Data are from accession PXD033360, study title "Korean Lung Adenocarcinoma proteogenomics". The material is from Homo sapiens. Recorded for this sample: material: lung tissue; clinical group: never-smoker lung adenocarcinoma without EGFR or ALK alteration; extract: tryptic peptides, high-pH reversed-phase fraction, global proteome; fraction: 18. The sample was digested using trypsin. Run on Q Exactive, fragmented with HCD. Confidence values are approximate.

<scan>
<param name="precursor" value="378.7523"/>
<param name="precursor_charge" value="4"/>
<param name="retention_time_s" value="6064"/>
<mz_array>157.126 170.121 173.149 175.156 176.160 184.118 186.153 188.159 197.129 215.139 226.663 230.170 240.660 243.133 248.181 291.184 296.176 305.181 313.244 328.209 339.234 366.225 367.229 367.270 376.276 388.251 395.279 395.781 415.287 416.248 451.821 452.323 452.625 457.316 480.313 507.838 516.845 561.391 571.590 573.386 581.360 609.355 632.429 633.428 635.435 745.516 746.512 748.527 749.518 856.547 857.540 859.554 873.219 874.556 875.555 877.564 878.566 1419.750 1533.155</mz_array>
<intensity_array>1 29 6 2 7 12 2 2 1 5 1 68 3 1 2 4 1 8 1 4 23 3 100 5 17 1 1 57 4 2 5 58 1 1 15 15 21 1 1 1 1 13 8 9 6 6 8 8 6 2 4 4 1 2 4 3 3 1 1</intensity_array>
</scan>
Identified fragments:
376.276,y1 +K[TMT6plex]
367.270,y2(2+) +K[TMT6plex]
395.781,y3(2+) +G
452.323,y4(2+) +L
226.663,y4(4+)
516.845,y5(2+) +E
573.386,y6(2+) +L
367.229,b1 +[TMT6plex]-H
184.118,b1(2+)
480.313,b2 +L
240.660,b2(2+)
609.355,b3 +E
305.181,b3(2+)
507.838,y5-H2O(2+)
296.176,b3-H2O(2+)
339.234,a1
581.360,a3
215.139,internal-LE-CO
243.133,internal-LE
415.287,internal-GK[TMT6plex]
230.170,tag ion
Peptide matches: {"[TMT6plex]-HLELGK[TMT6plex]K[TMT6plex]": "firm"}
PTMs: a TMT 6/10/11-plex tag on the N-terminus, a TMT 6/10/11-plex tag on K6 and a TMT 6/10/11-plex tag on K7 | Elemental formula: C61[13C]12H125N14[15N]3O16 | Precursor error: -0.2 ppm | Explained intensity: 74% | Backbone bonds with an ion: 6 of 6 | Protein: DnaJ homolog subfamily C member 3 (DNAJC3, Q13217) | Position in protein: 40-46 | Species: Homo sapiens